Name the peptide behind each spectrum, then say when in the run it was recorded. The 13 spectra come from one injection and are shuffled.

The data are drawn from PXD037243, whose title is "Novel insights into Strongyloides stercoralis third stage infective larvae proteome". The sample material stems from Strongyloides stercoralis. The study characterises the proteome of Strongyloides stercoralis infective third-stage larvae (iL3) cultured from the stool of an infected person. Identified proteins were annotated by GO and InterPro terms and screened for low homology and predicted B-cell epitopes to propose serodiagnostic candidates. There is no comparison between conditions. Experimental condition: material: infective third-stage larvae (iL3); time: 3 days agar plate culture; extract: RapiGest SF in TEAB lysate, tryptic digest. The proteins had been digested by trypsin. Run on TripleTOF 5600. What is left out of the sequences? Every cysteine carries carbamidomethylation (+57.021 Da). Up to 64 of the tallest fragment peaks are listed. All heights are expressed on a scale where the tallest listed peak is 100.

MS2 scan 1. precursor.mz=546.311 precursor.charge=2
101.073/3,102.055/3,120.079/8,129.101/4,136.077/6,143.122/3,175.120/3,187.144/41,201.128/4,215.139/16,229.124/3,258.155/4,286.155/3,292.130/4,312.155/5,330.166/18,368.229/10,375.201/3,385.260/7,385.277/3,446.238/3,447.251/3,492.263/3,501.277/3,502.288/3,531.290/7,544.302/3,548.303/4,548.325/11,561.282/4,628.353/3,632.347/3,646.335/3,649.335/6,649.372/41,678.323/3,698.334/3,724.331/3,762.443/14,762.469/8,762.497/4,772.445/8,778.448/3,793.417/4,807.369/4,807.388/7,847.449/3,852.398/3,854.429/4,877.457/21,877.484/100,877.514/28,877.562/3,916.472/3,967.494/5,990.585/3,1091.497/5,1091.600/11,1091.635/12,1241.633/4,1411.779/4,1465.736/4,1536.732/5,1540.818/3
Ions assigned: y1 = 175.120 | y3 = 385.260 | y4 = 548.325 | y5 = 649.372 | y6 = 762.443 | y7 = 877.484 | y8 = 990.585 | b2 = 215.139 | b3 = 330.166 | b5 = 544.302 | y3-NH3 = 368.229 | y4-NH3 = 531.290 | y5-NH3 = 632.347 | b3-H2O = 312.155 | a2 = 187.144 | imm Y = 136.077
Top candidate: TIDITYPIR
Probability correct: 0.99
Retention time: 12.9 min

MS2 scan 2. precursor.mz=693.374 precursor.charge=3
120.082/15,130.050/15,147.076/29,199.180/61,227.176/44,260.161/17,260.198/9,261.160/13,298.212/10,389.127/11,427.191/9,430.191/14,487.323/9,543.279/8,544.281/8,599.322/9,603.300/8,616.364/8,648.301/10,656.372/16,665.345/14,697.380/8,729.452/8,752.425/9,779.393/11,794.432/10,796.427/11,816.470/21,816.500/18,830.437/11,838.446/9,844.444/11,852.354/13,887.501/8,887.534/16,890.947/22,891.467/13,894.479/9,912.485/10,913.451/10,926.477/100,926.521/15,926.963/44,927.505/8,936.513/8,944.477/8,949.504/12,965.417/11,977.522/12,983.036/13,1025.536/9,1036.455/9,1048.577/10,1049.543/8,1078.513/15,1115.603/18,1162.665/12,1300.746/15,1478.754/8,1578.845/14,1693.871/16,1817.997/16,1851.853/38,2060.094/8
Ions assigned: y2 = 260.198 | y4 = 487.323 | y5 = 616.364 | y6 = 729.452 | y7 = 816.470 | y8 = 887.534 | y12 = 1300.746 | y14 = 1578.845 | y15 = 1693.871 | y16++ = 890.947 | y17++ = 926.477 | b2 = 227.176 | b3 = 298.212 | b10 = 1078.513 | y15-H2O++ = 838.446 | a2 = 199.180
Top candidate: LLASDDYGKDLASIENLLK
Probability correct: 0.99
Retention time: 19.5 min

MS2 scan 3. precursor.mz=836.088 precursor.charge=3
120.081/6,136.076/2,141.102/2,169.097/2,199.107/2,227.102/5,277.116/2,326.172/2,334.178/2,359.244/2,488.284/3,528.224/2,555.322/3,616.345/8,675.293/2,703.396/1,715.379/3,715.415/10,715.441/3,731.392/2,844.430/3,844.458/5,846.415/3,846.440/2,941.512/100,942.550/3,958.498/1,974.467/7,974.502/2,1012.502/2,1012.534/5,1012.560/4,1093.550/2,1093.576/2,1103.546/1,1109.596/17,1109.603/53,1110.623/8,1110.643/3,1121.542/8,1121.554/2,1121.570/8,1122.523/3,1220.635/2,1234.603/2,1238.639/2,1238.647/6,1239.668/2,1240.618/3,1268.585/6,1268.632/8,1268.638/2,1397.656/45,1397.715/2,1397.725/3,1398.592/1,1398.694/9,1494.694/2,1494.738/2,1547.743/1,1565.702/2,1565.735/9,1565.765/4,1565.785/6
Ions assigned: y3 = 359.244 | y4 = 488.284 | y5 = 616.345 | y6 = 715.415 | y7 = 844.458 | y8 = 941.512 | y9 = 1012.534 | y10 = 1109.596 | y11 = 1238.639 | b3 = 334.178 | b6 = 731.392 | b7 = 846.415 | b8 = 974.467 | b9 = 1121.542 | b10 = 1268.632 | b11 = 1397.656 | b12 = 1494.694 | b13 = 1565.735 | y11-H2O = 1220.635 | b9-H2O = 1103.546 | b13-H2O = 1547.743 | a6 = 703.396 | a9 = 1093.550 | a10 = 1240.618 | internal PA-CO = 141.102 | internal PA = 169.097 | internal EP-CO = 199.107 | internal EP = 227.102 | internal FE = 277.116 | internal PEV = 326.172 | internal FHDQ = 528.224 | imm F = 120.081 | imm Y = 136.076
Top candidate: YGLLFHDQFFEPAPEVQEALR
Probability correct: 0.99
Retention time: 18.7 min

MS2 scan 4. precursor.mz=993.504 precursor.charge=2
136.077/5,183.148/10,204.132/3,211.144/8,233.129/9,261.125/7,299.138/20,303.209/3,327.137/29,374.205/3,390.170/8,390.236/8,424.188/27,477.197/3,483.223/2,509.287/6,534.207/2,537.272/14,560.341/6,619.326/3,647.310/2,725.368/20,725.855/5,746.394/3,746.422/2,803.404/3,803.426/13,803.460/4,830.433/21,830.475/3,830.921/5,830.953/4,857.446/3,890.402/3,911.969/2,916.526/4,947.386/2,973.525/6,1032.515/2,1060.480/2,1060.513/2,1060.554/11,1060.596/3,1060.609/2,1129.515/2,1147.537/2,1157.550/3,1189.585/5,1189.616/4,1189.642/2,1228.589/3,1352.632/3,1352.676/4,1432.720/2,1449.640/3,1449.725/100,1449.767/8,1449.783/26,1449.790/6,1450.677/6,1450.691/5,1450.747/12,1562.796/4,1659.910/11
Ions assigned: y2 = 204.132 | y4 = 390.236 | y6 = 560.341 | y8 = 746.394 | y9 = 803.426 | y10 = 916.526 | y11 = 973.525 | y12 = 1060.554 | y13 = 1189.616 | y14 = 1352.676 | y15 = 1449.725 | y15++ = 725.368 | y16 = 1562.796 | y17++ = 830.433 | y18++ = 911.969 | b2 = 327.137 | b3 = 424.188 | b4 = 537.272 | y15-NH3 = 1432.720 | a2 = 299.138 | internal PI-CO = 183.148 | internal PI = 211.144 | internal YP-CO = 233.129 | internal YP = 261.125 | internal YPI = 374.205 | internal PYE = 390.170 | internal PYES = 477.197 | imm Y = 136.077
Top candidate: YYPIPYESGIGGEGISVGK
Probability correct: 0.99
Retention time: 14.9 min

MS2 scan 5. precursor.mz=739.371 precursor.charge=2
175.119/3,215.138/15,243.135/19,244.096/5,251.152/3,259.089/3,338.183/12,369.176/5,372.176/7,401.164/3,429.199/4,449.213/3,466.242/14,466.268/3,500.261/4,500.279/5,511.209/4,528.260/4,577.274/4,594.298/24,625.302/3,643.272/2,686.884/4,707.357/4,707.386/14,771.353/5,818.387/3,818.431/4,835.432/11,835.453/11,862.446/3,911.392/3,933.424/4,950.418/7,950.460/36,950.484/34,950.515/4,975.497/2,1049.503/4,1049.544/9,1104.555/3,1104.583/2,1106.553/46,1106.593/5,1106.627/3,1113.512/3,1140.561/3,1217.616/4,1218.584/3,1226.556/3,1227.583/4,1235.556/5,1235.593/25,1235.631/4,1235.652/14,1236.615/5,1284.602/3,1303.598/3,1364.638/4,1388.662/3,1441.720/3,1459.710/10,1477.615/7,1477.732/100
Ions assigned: y1 = 175.119 | y2 = 338.183 | y3 = 466.242 | y4 = 594.298 | y5 = 707.386 | y6 = 835.432 | y7 = 950.460 | y8 = 1049.544 | y9 = 1106.553 | y10 = 1235.593 | y11 = 1364.638 | b2 = 243.135 | b3 = 372.176 | b4 = 429.199 | b5 = 528.260 | b7 = 771.353 | b10 = 1140.561 | b11 = 1303.598 | y3-NH3 = 449.213 | y4-NH3 = 577.274 | y6-NH3 = 818.431 | y10-NH3 = 1218.584 | a2 = 215.138 | prec = 1477.732 | internal EGVD = 401.164
Top candidate: LEEGVDQLQQYR
Probability correct: 0.99
Retention time: 10.3 min

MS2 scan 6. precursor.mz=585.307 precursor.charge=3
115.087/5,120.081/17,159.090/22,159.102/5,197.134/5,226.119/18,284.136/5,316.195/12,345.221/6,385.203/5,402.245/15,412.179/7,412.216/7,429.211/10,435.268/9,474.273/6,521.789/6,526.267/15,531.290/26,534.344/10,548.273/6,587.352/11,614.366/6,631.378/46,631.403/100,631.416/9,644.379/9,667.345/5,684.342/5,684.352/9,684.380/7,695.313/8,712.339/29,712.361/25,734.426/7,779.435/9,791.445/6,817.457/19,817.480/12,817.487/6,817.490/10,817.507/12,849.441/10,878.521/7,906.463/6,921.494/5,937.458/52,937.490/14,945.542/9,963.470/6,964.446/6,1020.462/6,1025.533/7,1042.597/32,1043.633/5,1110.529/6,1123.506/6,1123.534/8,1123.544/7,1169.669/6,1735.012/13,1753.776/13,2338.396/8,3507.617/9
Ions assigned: y3 = 435.268 | y4 = 534.344 | y5 = 631.403 | y5++ = 316.195 | y6 = 817.480 | y7 = 945.542 | y8 = 1042.597 | y8++ = 521.789 | b4 = 429.211 | b5 = 526.267 | b6 = 712.339 | b8 = 937.458 | b9 = 1123.534 | y5-NH3 = 614.366 | b4-NH3 = 412.179 | b6-NH3 = 695.313 | a6 = 684.352 | internal PQ = 226.119 | imm F = 120.081 | imm W = 159.090
Top candidate: KADNPWPQWPVIFR
Probability correct: 0.90
Retention time: 18.2 min

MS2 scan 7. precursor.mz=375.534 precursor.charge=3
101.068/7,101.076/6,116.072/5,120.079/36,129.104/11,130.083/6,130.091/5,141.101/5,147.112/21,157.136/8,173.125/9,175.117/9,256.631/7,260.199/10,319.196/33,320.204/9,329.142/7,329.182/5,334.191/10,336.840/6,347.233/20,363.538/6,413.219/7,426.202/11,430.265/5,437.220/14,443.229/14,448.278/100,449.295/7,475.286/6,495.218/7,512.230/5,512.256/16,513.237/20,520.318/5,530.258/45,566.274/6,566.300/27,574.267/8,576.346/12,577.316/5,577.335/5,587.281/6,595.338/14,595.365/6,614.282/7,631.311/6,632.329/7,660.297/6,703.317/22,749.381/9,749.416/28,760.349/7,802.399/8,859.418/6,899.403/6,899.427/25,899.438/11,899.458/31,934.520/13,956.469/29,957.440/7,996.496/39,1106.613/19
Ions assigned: y1 = 147.112 | y2 = 260.199 | y3 = 347.233 | y4 = 448.278 | y5 = 595.338 | y9 = 996.496 | b3 = 329.182 | b4 = 443.229 | b5 = 530.258 | y1-H2O = 129.104 | y4-H2O = 430.265 | y5-H2O = 577.335 | b4-NH3 = 426.202 | b5-H2O = 512.256 | b5-NH3 = 513.237 | b5-H2O++ = 256.631 | b6-NH3 = 660.297 | b7-H2O = 760.349 | imm F = 120.079
Top candidate: KAENSFTSIK
Probability correct: 0.90
Retention time: 5.9 min

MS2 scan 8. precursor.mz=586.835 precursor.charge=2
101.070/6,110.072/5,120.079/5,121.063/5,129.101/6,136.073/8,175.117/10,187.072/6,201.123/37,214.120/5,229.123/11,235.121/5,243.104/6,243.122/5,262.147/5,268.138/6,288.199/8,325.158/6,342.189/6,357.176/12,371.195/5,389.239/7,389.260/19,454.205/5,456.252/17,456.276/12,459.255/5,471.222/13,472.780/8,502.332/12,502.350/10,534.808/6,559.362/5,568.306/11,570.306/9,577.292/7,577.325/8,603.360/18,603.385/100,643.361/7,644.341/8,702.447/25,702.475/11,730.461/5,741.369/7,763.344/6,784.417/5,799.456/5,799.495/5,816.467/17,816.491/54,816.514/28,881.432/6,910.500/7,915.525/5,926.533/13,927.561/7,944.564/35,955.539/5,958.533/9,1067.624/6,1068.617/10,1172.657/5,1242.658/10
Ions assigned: y1 = 175.117 | y2 = 288.199 | y4 = 502.332 | y5 = 603.385 | y6 = 702.447 | y7 = 816.491 | y8 = 944.564 | y8++ = 472.780 | b3 = 357.176 | b4 = 471.222 | b7 = 784.417 | y7-NH3 = 799.456 | y8-H2O = 926.533 | a2 = 201.123 | prec = 1172.657 | internal NV = 214.120 | imm Q = 101.070
Top candidate: DLQNVTITLR
Probability correct: 0.99
Retention time: 12.6 min

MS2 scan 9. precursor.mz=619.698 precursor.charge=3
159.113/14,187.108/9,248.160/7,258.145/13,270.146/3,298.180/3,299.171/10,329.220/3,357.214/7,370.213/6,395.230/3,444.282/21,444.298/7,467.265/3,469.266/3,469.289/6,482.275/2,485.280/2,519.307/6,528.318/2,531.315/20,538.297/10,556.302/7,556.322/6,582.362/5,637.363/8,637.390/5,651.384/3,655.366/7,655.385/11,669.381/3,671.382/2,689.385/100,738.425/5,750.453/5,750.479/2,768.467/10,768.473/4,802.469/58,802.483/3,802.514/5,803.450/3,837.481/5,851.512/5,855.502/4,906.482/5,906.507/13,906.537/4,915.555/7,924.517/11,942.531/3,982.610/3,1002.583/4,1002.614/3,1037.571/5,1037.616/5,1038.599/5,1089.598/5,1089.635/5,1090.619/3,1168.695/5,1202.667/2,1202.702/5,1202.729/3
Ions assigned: y2 = 248.160 | y4 = 444.282 | y5 = 531.315 | y7 = 689.385 | y8 = 802.469 | y9 = 915.555 | y10 = 1002.583 | y12 = 1202.702 | y13++ = 651.384 | b2 = 187.108 | b3 = 258.145 | b4 = 357.214 | b5 = 485.280 | b6 = 556.302 | b7 = 655.385 | b8 = 768.467 | b9 = 855.502 | b10 = 942.531 | b12 = 1168.695 | y3-H2O = 329.220 | y7-H2O = 671.382 | b5-H2O = 467.265 | b6-H2O = 538.297 | b7-H2O = 637.363 | b8-H2O = 750.453 | b9-H2O = 837.481 | b10-H2O = 924.517 | b11-H2O = 1037.616 | b11-NH3 = 1038.599 | a2 = 159.113 | a6 = 528.318 | internal AVQ = 299.171
Top candidate: SVAVQAVLSSLIASSPVTK
Probability correct: 0.99
Retention time: 20.9 min

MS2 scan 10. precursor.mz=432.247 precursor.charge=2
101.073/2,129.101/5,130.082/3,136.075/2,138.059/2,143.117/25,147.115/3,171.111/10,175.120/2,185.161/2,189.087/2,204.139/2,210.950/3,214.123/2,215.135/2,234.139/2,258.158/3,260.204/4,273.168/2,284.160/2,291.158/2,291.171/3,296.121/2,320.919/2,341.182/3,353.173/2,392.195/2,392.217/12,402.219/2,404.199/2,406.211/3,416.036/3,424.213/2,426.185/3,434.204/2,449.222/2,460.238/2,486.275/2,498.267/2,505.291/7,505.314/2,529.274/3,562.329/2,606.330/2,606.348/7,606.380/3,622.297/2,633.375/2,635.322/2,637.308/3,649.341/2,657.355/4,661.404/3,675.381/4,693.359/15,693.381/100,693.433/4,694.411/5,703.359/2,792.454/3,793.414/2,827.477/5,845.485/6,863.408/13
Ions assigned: y1 = 147.115 | y3 = 291.171 | y4 = 392.217 | y5 = 505.291 | y6 = 606.348 | y7 = 693.381 | y8 = 792.454 | b2 = 171.111 | y7-H2O = 675.381 | b4-H2O = 341.182 | a2 = 143.117 | internal ST = 189.087
Top candidate: AVSTITGSK
Probability correct: 0.99
Retention time: 4.2 min

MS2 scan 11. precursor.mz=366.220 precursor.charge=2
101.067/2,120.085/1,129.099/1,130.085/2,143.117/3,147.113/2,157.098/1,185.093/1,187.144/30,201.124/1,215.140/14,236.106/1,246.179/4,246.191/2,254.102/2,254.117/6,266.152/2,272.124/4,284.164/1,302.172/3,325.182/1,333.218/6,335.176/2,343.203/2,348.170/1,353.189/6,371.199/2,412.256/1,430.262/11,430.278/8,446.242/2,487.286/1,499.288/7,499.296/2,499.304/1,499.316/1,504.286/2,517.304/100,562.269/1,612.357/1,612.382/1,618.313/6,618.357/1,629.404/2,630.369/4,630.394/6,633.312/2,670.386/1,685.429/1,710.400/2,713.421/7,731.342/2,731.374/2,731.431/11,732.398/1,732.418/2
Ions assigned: y1 = 147.113 | y2 = 246.179 | y3 = 333.218 | y4 = 430.262 | y5 = 517.304 | y6 = 630.394 | b2 = 215.140 | b3 = 302.172 | y1-NH3 = 130.085 | y4-H2O = 412.256 | y5-H2O = 499.288 | y6-H2O = 612.382 | b3-H2O = 284.164 | a2 = 187.144 | prec = 731.431 | internal SP-CO = 157.098 | internal SP = 185.093 | internal LS = 201.124 | internal SPS = 272.124
Top candidate: TLSPSVK
Probability correct: 0.99
Retention time: 5.0 min

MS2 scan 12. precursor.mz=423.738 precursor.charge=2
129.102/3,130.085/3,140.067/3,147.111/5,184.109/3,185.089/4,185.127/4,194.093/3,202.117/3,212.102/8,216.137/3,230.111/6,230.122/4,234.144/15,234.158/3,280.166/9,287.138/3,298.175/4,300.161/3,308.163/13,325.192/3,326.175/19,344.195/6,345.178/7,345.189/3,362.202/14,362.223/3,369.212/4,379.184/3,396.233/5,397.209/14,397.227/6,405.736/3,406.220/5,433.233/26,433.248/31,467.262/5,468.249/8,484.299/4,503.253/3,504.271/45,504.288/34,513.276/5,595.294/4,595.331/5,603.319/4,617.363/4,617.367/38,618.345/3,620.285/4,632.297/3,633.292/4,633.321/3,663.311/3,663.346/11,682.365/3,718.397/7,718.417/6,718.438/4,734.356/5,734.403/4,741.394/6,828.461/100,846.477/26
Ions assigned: y1 = 147.111 | y2 = 234.144 | y3 = 362.202 | y4 = 433.248 | y5 = 504.271 | y6 = 617.363 | y7 = 718.417 | b2 = 230.111 | y1-H2O = 129.102 | y1-NH3 = 130.085 | y2-H2O = 216.137 | y3-H2O = 344.195 | y3-NH3 = 345.178 | b2-H2O = 212.102 | b3-H2O = 325.192 | b3-NH3 = 326.175 | b4-NH3 = 397.209 | b5-H2O = 467.262 | b5-NH3 = 468.249 | b6-H2O = 595.331 | b7-H2O = 682.365 | a2 = 202.117
Top candidate: QTLAAQSK
Probability correct: 0.99
Retention time: 2.9 min

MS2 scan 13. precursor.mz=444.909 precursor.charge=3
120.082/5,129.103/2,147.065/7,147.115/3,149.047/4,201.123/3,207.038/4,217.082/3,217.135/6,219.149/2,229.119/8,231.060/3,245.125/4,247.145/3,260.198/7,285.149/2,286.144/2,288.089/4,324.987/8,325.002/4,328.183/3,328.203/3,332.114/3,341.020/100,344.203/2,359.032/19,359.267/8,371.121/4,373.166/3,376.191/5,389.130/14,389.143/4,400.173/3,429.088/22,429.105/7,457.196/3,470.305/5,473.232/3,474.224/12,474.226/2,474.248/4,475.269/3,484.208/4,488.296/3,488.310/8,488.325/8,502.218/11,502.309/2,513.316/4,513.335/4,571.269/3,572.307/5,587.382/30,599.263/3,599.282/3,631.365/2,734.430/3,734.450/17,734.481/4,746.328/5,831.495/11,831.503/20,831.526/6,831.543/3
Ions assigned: y1 = 147.115 | y2 = 260.198 | y3 = 359.267 | y4 = 488.310 | y5 = 587.382 | y6 = 734.450 | y7 = 831.495 | b2 = 217.082 | b3 = 332.114 | b4 = 389.130 | b5 = 502.218 | b6 = 599.263 | b7 = 746.328 | y1-H2O = 129.103 | y4-H2O = 470.305 | b4-H2O = 371.121 | b5-H2O = 484.208 | a5 = 474.224 | internal DGI = 286.144 | internal FVE = 376.191 | imm F = 120.082
Top candidate: TDDGIPFVEVLK
Probability correct: 0.99
Retention time: 17.3 min